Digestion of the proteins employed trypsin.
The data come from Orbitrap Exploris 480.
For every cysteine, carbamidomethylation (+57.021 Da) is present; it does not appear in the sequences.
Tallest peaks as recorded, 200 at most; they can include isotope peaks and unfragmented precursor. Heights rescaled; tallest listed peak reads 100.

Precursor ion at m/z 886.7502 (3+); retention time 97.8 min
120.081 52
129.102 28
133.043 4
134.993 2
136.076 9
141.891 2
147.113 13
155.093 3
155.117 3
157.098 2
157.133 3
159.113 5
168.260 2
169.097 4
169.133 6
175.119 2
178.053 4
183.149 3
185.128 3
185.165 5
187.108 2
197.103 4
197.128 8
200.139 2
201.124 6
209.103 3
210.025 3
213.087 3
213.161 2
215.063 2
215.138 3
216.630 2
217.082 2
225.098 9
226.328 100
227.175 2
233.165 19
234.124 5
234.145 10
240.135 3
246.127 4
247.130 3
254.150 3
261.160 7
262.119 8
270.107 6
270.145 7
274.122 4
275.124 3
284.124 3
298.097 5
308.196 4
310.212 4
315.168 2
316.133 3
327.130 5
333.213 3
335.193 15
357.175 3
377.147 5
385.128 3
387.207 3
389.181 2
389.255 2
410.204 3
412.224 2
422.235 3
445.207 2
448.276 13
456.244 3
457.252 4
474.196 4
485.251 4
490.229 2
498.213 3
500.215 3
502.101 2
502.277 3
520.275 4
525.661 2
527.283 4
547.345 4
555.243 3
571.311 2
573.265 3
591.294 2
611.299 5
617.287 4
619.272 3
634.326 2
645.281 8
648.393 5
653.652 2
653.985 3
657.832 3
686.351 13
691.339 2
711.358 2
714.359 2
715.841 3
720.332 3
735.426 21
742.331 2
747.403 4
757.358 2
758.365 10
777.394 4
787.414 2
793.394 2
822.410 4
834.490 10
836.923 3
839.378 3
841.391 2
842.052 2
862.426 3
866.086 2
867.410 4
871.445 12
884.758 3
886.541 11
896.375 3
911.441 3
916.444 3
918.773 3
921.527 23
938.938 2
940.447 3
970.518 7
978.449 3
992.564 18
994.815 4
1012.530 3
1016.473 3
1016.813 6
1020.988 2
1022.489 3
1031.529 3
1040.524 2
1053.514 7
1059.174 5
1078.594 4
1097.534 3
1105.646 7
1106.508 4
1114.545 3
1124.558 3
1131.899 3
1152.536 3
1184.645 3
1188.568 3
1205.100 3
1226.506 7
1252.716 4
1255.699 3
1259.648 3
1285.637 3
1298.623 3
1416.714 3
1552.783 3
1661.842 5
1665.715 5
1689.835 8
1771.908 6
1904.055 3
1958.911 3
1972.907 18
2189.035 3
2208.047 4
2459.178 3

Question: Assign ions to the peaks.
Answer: y(1) at 147.113, y(3) at 333.213, y(5) at 591.294, y(7) at 867.410, y(10) at 1226.506, y(14) at 1665.715, y(17) at 1972.907, b(2) at 262.119, b(3) at 377.147, b(4) at 474.196, b(5) at 573.265, b(6) at 686.351, y(1)-18 at 129.102, y(17)-17(2+) at 978.449, a(2) at 234.124, imm(F) at 120.081

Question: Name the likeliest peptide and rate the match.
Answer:
1. NFDPVLPPLPDNIDEDFEEESVK, probability 99%
Likely co-fragmented peptide: FLSHCLLVTLACHHPGDFTPAM(ox)HASLDKFLASVSTVLTSK [z=5] - y(2) at 234.145, b(2) at 261.160, y(3) at 335.193, y(4) at 448.276, b(4) at 485.251, y(5) at 547.345, b(5) at 645.281, y(6) at 648.393, y(7) at 735.426, b(6) at 758.365, y(8) at 834.490, b(7) at 871.445, y(9) at 921.527, b(8) at 970.518, y(10) at 992.564, y(11) at 1105.646, b(10) at 1184.645, y(12) at 1252.716, b(13) at 1552.783, b(14) at 1689.835, y(18) at 1904.055